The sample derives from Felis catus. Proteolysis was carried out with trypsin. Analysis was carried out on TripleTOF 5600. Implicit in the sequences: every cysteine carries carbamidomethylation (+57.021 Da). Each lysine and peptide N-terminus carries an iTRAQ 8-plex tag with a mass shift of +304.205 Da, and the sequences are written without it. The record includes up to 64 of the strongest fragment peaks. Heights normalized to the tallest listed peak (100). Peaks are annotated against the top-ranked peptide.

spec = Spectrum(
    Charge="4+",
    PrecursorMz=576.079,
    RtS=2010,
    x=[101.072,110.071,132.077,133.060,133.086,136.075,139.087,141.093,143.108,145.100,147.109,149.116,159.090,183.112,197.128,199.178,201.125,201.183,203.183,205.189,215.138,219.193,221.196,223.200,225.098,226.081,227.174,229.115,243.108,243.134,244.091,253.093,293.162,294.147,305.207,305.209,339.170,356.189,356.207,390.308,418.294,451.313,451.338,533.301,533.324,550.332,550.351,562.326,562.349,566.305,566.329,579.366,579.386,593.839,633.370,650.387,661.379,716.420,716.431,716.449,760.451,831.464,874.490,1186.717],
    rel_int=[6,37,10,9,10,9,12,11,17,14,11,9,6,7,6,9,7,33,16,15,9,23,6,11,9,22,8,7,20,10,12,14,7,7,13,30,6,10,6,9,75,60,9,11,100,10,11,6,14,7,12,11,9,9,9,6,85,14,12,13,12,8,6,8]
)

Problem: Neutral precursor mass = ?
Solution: First m/z − 1.00728, then × 4: 2300.287 Da.

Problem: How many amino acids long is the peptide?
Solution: Number of residues: 14.

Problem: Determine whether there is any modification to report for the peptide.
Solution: Modifications to report: none.

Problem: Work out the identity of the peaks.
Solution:
mz,ion
101.072,Q immonium
110.071,H immonium
199.178,internal LL-CO
215.138,internal LE-CO
225.098,internal DH-CO
227.174,internal LL
243.108,internal NQ
243.134,internal LE
244.091,internal DQ
253.093,internal DH
390.308,a1+
418.294,b1+
451.313,y1+
533.324,b2+
562.349,y2-NH3+
579.386,y2+
593.839,y7++
650.387,y8++
661.379,b3+
716.431,y3+
760.451,b4+
831.464,y4+
874.490,b5+

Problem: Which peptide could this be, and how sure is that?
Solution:
1. IDQVNQLLELDHQK	confident

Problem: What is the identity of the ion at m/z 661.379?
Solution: The peak at m/z 661.379 is b3+: the first 3 residues (IDQ), charge 1+.

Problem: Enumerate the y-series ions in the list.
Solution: y1, y2, y3, y4, y7 and y8.

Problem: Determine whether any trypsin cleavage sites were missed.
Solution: No.

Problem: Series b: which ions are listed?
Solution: b1, b2, b3, b4 and b5.